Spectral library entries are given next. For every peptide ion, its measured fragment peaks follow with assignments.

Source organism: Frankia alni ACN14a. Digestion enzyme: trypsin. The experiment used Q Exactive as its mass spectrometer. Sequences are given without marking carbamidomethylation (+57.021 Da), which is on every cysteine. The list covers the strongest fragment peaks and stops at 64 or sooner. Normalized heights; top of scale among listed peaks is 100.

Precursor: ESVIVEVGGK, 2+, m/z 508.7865
72.082,62 [V immonium];
84.045,2 [E-H2O immonium];
84.082,3 [K-NH3 immonium];
86.097,100 [L/I immonium];
102.056,8 [a1];
126.055,3;
129.102,10 [y1-H2O];
147.113,5 [y1];
157.134,2;
159.113,4;
171.076,9;
175.119,9;
181.060,4;
183.113,4;
185.165,68;
187.108,3 [y2-NH3];
189.087,11 [a2];
199.072,23 [b2-H2O];
201.087,6;
201.123,9 [internal-VE-CO];
204.135,8 [y2];
213.160,27;
217.082,12 [b2];
229.118,21 [internal-VE];
252.134,7;
261.156,34 [y3];
270.144,5;
280.129,7;
289.161,4;
298.140,20 [b3-H2O];
300.156,6;
316.113,2;
316.150,6 [b3];
328.187,2 [internal-VEV];
342.204,8 [y7-H2O(2+)];
351.212,3 [y7(2+)];
360.224,33 [y4];
383.231,14;
384.230,2;
402.233,5;
411.226,12 [b4-H2O];
416.262,4;
430.278,3;
441.272,3 [internal-VIVE];
458.767,4;
471.257,12 [y5-H2O];
489.270,52 [y5];
515.331,3;
559.320,3;
560.323,3;
588.337,87 [y6];
616.383,5;
617.379,8;
688.420,4;
701.419,46 [y7];
717.395,6;
731.404,3;
732.406,9;
788.425,11;
800.493,9 [y8];
802.443,12;
803.445,44;
903.447,4;
916.528,5
Probability: 99%

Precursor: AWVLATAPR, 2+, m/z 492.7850
70.066,6 [P immonium];
72.082,9 [V immonium];
86.097,8 [L/I immonium];
99.056,18;
110.072,3;
120.081,2;
130.065,6;
132.081,13;
159.092,6 [W immonium];
170.060,2;
175.119,6 [y1];
185.165,8 [internal-VL-CO];
187.087,39;
199.107,3;
212.139,1;
213.102,3;
213.160,4 [internal-VL];
230.129,34 [a2];
240.135,5;
255.145,17 [y2-NH3];
258.124,100 [b2];
272.172,7 [y2];
284.197,2 [internal-VLA];
286.155,2 [internal-WV];
317.154,2;
326.182,3 [y3-NH3];
339.203,2;
343.209,6 [y3];
357.192,15 [b3];
428.228,1;
444.257,20 [y4];
497.282,2 [y5-H2O];
515.294,44 [y5];
610.368,2 [y6-H2O];
628.378,68 [y6];
709.435,2 [y7-H2O];
727.447,53 [y7]
Probability: 99%

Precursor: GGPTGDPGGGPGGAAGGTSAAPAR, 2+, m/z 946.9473
171.112,6 [internal-PT-CO];
175.120,7 [y1];
181.097,2 [internal-PT-H2O];
199.107,5 [internal-PT];
212.102,5 [b3];
256.128,2 [internal-GPT];
269.124,6 [internal-PGGG];
295.139,4 [b4-H2O];
313.149,5 [b4];
343.208,26 [y3];
352.159,3 [b5-H2O];
371.156,24 [internal-PTGD];
410.165,2;
414.247,10 [y4];
428.181,2;
449.176,6;
467.189,12 [b6-H2O];
485.196,13 [b6];
485.280,5 [y5];
551.257,5;
570.790,7 [y14(2+)];
572.314,7 [y6];
622.294,2;
639.277,9 [b8];
678.280,2 [b9-H2O];
695.842,6 [y18-H2O(2+)];
696.304,7 [b9];
704.850,100 [y18(2+)];
730.382,6 [y8];
735.299,2 [b10-H2O];
753.315,11 [b10];
762.362,2 [y19(2+)];
787.405,17 [y9];
792.378,2;
858.445,19 [y10];
880.920,2 [y22-H2O(2+)];
889.926,10 [y22(2+)];
890.418,13;
929.476,13 [y11];
930.463,2;
933.448,5;
938.440,6 [parent-NH3(2+)];
961.969,4;
986.507,10 [y12];
1005.475,2;
1014.994,2;
1043.510,7 [y13];
1066.484,2;
1096.000,2;
1106.489,2 [b15];
1140.575,33 [y14];
1142.567,4;
1168.030,2;
1177.027,6;
1197.598,17 [y15];
1254.614,13 [y16];
1258.582,4;
1311.638,10 [y17];
1313.668,2;
1391.680,2 [y18-NH3];
1408.693,73 [y18];
1524.726,2;
1550.666,2 [b21];
1580.745,6 [y20]
Probability: 99%

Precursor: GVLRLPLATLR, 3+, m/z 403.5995
86.097,30 [L/I immonium];
112.087,3 [R-NH3 immonium];
115.087,4;
120.081,5;
129.102,84 [a2];
136.076,2;
147.112,3;
157.097,14 [b2];
157.134,8 [internal-LA-CO];
158.092,3 [y1-NH3];
171.138,4;
173.092,4 [internal-AT];
175.119,33 [y1];
183.149,8 [internal-LP-CO];
185.128,3 [internal-LA];
185.165,3;
187.144,4 [internal-TL-CO];
197.165,8;
206.154,2;
211.144,5 [internal-LP];
213.645,4 [b4(2+)];
215.140,3 [internal-TL];
215.198,2;
223.064,5;
253.166,13;
256.190,6;
262.171,26;
268.165,3;
270.191,8 [y2-H2O];
271.174,6 [y2-NH3];
288.204,8 [y2];
299.061,4;
304.716,18;
316.121,21;
318.714,25 [b6(2+)];
335.716,3 [y6(2+)];
354.229,2;
361.257,10;
368.153,2;
375.251,3 [b7(2+)];
386.161,3;
389.251,25 [y3];
426.283,20 [b4];
442.276,6 [y4-H2O];
443.266,3 [y4-NH3];
460.288,60 [y4];
470.309,8 [y8(2+)];
497.358,7;
511.374,8 [a5];
517.845,10 [b10(2+)];
523.338,4;
526.851,100 [y9(2+)];
539.367,22 [b5];
573.373,15 [y5];
593.419,2;
650.434,4;
664.445,3;
670.423,12 [y6];
721.499,5;
749.512,6;
750.505,3;
765.500,3 [y7-H2O];
783.511,6 [y7];
850.584,3
Probability: 99%

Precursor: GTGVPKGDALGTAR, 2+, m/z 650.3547
99.092,4;
129.102,33;
131.082,1 [a2];
159.077,5 [b2];
175.119,9 [y1];
198.087,30 [b3-H2O];
208.108,3;
216.098,10 [b3];
225.135,3;
226.155,20 [internal-PK];
246.156,1 [y2];
269.161,20;
270.143,1;
272.172,1;
287.135,1;
287.171,39 [a4];
297.156,1 [b4-H2O];
315.166,10 [b4];
359.029,5;
384.225,1;
398.203,3 [internal-PKGD];
404.225,4 [y4];
444.749,11 [y9(2+)];
475.754,3;
493.275,70 [y10(2+)];
517.311,1 [y5];
542.812,2 [y11(2+)];
571.320,1 [y12(2+)];
582.322,1 [internal-PKGDAL];
588.345,18 [y6];
610.820,1;
632.340,3;
632.842,3;
633.337,3;
641.355,6 [parent-H2O(2+)];
703.364,3;
760.394,31 [y8];
869.451,3;
888.489,9 [y9];
941.534,1;
967.524,1 [y10-H2O];
968.523,3 [y10-NH3];
985.542,100 [y10]
Probability: 99%